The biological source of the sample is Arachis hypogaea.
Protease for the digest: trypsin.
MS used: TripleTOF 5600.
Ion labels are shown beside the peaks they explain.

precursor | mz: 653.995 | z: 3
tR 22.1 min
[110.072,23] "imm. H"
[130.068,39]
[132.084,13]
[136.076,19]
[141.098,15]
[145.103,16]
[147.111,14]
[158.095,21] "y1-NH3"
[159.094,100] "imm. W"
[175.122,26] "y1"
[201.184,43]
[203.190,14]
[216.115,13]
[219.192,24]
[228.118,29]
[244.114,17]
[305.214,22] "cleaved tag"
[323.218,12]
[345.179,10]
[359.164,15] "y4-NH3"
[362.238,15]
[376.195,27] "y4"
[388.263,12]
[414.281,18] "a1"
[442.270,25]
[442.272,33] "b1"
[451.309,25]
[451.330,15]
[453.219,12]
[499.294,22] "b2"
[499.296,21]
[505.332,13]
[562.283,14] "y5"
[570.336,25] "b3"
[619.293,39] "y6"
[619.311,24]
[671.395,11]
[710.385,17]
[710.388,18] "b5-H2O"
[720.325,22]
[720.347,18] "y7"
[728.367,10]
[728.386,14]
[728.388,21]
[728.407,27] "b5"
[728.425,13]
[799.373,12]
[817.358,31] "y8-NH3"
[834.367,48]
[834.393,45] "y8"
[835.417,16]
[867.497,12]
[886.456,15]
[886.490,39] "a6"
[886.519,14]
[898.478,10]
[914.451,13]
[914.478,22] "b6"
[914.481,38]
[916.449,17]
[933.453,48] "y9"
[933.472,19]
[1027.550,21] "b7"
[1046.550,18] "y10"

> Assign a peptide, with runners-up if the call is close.
[iTRAQ8plex]-HGATGWLVNTGWSGGR, confident, 99%